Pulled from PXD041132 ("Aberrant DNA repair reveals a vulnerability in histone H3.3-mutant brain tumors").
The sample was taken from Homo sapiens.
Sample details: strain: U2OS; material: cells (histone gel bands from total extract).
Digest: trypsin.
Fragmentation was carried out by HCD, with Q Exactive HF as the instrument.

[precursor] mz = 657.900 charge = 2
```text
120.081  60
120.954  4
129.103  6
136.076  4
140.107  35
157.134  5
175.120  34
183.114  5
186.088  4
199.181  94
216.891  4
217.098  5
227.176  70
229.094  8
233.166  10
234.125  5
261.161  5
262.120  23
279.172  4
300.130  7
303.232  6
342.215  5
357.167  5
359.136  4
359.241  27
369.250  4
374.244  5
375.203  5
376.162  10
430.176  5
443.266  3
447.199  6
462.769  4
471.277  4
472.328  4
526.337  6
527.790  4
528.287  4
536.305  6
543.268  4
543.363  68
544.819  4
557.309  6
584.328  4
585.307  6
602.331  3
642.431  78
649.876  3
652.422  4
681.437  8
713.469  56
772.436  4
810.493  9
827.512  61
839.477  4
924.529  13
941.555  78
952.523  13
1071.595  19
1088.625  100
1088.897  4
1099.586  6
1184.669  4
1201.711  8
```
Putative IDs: {"ILFNNAVK(prop)K(prop)R": "90%"}
Chemical formula: C61H103N17O15
Calculated monoisotopic mass: 1313.7820 Da
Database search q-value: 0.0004
From protein: Asparagine synthetase [glutamine-hydrolyzing] (ASNS, P08243)
Protein's organism: Homo sapiens
Fragment assignments:
175.120 y1
359.241 y2
543.363 y3
642.431 y4
713.469 y5
827.512 y6
941.555 y7
471.277 y7(2+)
1088.625 y8
544.819 y8(2+)
1201.711 y9
227.176 b2
374.244 b3
602.331 b5
772.436 b7
342.215 y2-17
526.337 y3-17
810.493 y6-17
924.529 y7-17
462.769 y7-17(2+)
1071.595 y8-17
536.305 y8-17(2+)
585.307 b5-17
199.181 a2
186.088 NA internal
229.094 NN internal
233.166 LF-28 internal
234.125 FN-28 internal
261.161 LF internal
262.120 FN internal
300.130 NNA internal
369.250 K(prop)K(prop) internal
375.203 LFN internal
376.162 FNN internal
447.199 FNNA internal
120.081 immonium F